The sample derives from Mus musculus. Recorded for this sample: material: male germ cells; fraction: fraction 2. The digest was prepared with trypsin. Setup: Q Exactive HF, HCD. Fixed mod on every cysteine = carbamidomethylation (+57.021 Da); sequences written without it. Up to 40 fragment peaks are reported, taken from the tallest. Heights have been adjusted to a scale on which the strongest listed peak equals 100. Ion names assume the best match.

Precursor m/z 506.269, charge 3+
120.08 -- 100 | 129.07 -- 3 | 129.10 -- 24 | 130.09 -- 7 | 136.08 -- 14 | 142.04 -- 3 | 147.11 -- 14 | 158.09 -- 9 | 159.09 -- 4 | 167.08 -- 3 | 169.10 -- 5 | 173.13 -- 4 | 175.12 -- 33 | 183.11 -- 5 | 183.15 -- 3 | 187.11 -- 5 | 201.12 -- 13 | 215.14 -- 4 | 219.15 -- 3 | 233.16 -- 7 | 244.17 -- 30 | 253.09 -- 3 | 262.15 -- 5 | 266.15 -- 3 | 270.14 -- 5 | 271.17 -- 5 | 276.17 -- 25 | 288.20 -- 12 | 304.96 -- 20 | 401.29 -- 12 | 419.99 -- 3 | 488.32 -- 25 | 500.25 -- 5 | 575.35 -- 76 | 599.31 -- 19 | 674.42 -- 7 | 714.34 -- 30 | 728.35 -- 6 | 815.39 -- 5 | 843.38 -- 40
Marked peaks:
mz,ion
175.12,y1
288.20,y2
401.29,y3
488.32,y4
575.35,y5
674.42,y6
500.25,b4
599.31,b5
714.34,b6
843.38,b7
158.09,y1-NH3
271.17,y2-NH3
201.12,a2
815.39,a7
169.10,VS-H2O internal
187.11,VS internal
Call: N(+0.98)LRDVDEVSSLLR
Chance of being right: 0.98
Also possible: none in contention
Molecular formula: C63H109N19O24; Share of listed intensity explained: 50%; Backbone bonds with an ion: 9 of 12